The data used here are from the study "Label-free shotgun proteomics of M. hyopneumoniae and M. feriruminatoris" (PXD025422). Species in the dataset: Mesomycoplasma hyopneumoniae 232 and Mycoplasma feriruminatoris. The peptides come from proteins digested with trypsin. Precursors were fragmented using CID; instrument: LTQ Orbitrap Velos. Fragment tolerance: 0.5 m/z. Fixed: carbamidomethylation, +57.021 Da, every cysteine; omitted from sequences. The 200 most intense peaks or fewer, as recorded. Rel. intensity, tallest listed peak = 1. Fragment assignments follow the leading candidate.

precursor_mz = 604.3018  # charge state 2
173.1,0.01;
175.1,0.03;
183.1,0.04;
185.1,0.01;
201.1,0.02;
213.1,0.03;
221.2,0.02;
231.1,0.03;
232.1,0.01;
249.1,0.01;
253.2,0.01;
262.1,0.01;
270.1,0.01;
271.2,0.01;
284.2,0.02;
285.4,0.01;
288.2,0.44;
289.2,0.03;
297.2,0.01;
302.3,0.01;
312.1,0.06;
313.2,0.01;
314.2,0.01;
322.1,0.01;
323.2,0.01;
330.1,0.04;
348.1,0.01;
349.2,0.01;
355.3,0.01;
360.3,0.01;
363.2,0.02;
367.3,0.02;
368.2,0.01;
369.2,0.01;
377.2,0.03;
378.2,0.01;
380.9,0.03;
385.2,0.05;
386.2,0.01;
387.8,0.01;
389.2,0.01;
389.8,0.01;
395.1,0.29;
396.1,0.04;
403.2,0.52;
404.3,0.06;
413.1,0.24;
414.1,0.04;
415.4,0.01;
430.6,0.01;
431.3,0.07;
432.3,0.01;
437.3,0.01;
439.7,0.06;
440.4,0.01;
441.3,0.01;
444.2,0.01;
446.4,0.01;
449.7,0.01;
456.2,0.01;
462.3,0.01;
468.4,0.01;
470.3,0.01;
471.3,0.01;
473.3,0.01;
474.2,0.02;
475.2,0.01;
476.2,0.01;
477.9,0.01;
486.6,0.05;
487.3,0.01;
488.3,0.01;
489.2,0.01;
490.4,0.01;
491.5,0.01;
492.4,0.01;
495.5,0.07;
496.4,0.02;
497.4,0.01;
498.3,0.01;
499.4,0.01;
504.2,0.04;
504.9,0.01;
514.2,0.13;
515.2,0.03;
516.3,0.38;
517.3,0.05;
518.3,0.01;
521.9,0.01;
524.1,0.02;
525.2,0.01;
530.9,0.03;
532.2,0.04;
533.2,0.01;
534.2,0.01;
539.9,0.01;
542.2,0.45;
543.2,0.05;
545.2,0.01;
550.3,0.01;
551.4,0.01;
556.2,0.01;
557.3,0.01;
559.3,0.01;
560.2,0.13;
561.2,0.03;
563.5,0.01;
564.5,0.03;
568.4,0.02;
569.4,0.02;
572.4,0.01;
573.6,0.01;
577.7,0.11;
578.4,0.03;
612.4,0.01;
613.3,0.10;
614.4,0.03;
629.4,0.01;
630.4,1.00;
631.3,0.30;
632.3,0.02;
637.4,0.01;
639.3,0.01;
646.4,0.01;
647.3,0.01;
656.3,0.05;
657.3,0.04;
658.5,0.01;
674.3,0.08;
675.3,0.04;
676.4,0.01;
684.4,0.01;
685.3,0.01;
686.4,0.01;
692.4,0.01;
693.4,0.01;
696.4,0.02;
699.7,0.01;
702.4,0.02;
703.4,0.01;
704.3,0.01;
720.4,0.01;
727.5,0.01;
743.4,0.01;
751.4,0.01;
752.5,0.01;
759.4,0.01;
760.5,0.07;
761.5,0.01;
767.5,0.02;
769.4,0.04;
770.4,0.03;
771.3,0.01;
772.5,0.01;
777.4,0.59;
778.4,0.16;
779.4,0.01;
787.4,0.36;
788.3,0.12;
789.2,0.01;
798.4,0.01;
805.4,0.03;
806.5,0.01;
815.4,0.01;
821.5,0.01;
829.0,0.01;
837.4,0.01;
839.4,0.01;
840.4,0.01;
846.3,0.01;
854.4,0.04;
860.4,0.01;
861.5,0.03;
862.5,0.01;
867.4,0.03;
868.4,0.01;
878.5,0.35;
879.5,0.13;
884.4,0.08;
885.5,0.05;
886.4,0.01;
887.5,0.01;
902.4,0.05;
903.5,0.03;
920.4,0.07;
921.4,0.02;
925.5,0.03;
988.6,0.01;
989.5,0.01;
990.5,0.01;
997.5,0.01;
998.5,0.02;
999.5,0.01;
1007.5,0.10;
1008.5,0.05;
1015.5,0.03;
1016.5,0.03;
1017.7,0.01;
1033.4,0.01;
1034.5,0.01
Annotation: 175.1 [y1], 288.2 [y2], 403.2 [y3], 516.3 [y4], 630.4 [y5], 777.4 [y6], 878.5 [y7], 439.7 [y7²⁺], 1007.5 [y8], 504.2 [y8²⁺], 201.1 [b2], 330.1 [b3], 805.4 [b7], 920.4 [b8], 385.2 [y3-H2O], 613.3 [y5-NH3], 760.5 [y6-NH3], 861.5 [y7-NH3], 183.1 [b2-H2O], 312.1 [b3-H2O], 413.1 [b4-H2O], 560.2 [b5-H2O], 674.3 [b6-H2O], 787.4 [b7-H2O], 902.4 [b8-H2O], 1015.5 [b9-H2O], 1016.5 [b9-NH3], 386.2 [y3-H2O+i], 404.3 [y3+i], 414.1 [b4-H2O+i], 517.3 [y4+i], 561.2 [b5-H2O+i], 614.4 [y5-NH3+i], 631.3 [y5+i], 761.5 [y6-NH3+i], 778.4 [y6+i], 806.5 [b7+i], 862.5 [y7-NH3+i], 879.5 [y7+i], 903.5 [b8-H2O+i], 921.4 [b8+i], 1008.5 [y8+i], 1017.7 [b9-NH3+i]
Best match: EAETFNLDIR 99%
Modified residues: none | Elemental formula: C52H82N14O19 | Mass error: +0.8 ppm | Bonds covered: 8 of 9 | Source protein: P110 membrane protein (p110, Q600G1) | Taxon: Mesomycoplasma hyopneumoniae | Order not fixed by the main ion series: E1-A2